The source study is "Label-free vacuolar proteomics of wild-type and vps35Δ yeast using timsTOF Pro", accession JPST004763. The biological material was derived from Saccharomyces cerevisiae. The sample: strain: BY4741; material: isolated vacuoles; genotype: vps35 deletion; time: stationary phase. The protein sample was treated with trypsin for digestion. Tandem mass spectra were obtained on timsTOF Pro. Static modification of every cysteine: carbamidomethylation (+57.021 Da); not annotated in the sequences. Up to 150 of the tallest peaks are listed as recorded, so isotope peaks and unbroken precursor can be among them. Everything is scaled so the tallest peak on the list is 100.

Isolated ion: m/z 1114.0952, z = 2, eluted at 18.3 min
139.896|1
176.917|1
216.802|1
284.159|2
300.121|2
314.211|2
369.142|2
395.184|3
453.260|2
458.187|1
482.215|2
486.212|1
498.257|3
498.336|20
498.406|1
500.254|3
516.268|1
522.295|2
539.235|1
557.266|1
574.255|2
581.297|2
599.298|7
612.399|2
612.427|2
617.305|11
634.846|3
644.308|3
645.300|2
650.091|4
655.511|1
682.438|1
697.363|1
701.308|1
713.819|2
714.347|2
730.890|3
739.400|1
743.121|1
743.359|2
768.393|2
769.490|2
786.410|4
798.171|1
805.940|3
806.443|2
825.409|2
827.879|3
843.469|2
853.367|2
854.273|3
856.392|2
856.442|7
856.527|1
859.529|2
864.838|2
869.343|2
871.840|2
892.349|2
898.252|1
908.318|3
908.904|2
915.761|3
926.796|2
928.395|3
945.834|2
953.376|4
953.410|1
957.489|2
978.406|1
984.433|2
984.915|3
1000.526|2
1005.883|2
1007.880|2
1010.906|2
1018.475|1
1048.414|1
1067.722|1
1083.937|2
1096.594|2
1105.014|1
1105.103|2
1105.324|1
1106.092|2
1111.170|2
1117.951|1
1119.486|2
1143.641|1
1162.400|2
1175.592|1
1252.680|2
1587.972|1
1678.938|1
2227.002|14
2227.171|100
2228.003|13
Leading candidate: IVSESTPAATESPTSGTIPLIR (probable)
Molecular formula: C96H163N25O35
Calculated mass: 2226.1743 Da
Mass error: +0.7 ppm
Share of listed intensity explained: 50%
Cleavages seen: 7 of 21
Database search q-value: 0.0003
Source protein: SWR1-complex protein 3 (SWC3, P31376)
Protein's organism: Saccharomyces cerevisiae
Order not fixed by the main ion series: I1-S5, P7-A9, E11-T14, G16-I18, P19-R22
Ions assigned: 2227.171 [parent], 498.336 [y4], 617.305 [b6], 599.298 [b6-H2O], 856.442 [b9], 805.940 [y16++], 498.257 [b5-H2O], 769.490 [y7], 806.443 [y16++ isotope], 1252.680 [y12-H2O], 1105.103 [parent-H2O++], 957.489 [b10], 856.527 [y8], 516.268 [b5]